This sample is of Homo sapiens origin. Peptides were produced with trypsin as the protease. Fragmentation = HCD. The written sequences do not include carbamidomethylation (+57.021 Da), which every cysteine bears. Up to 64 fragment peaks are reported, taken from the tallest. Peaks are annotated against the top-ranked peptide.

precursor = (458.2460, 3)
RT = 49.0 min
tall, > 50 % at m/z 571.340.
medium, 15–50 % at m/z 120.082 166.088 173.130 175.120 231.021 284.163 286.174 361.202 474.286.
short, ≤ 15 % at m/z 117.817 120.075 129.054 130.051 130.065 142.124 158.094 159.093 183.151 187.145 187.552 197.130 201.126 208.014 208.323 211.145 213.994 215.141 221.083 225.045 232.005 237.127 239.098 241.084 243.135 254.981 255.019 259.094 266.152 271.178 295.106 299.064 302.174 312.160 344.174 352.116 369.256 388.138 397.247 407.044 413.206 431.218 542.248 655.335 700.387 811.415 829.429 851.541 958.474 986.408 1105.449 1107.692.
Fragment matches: [(158.094, "y1-NH3"), (159.093, "imm. W"), (173.130, "int(SI-CO)"), (175.120, "y1"), (183.151, "int(PL-CO)"), (187.145, "a2"), (197.130, "b2-H2O"), (201.126, "int(SI)"), (211.145, "int(PL)"), (215.141, "b2"), (241.084, "int(EE-H2O)"), (243.135, "int(IE)"), (259.094, "int(EE)"), (284.163, "b3-H2O"), (286.174, "y4++"), (302.174, "b3"), (344.174, "y2-NH3"), (361.202, "y2"), (388.138, "int(EEE)"), (397.247, "b4-H2O"), (431.218, "int(TSIE)"), (474.286, "y3"), (571.340, "y4"), (655.335, "b6-H2O"), (700.387, "y5"), (811.415, "y6-H2O"), (829.429, "y6"), (958.474, "y7")]
Peptide: LTSIEEEPLWR (confidence 0.99)
Mods: none
Error: +9.3 ppm
Cleavages seen: 9 of 10
From protein: Sodium/glucose cotransporter 4 (SLC5A9, Q2M3M2)
Residues: 649-659
Species: Homo sapiens
Measured neutral mass: 1371.716 Da